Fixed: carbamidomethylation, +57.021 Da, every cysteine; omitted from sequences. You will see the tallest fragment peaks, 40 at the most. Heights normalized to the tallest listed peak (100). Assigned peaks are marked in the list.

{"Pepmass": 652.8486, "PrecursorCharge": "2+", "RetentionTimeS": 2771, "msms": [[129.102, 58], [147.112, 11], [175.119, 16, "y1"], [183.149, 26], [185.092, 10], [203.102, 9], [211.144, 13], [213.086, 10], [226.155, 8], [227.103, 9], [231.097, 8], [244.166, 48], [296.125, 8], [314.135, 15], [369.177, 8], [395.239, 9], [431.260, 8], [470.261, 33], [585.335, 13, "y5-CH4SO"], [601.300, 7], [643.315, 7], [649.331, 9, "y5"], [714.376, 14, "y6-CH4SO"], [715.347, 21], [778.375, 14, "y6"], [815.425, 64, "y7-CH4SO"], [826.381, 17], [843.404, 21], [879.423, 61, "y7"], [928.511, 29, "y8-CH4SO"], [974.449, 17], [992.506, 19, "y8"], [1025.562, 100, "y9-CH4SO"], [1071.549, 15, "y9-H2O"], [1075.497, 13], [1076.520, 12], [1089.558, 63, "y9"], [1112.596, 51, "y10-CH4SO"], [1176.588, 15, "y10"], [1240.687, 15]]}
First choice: KSPLTEEVVM[Oxidation]R
Conf.: very high
PTMs: oxidation on M10
Explained intensity: 53%
Bond coverage: 7 of 10
Neutral mass: 1303.683 Da

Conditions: Recorded for this sample: organism: Cuerna striata; material: spermatostyles (pooled from several males); extract: SDS-PAGE gel slice, in-gel tryptic digest; fraction: gel slice 4. Proteins were cut into peptides with trypsin. Note that the instrument was Orbitrap Fusion Lumos.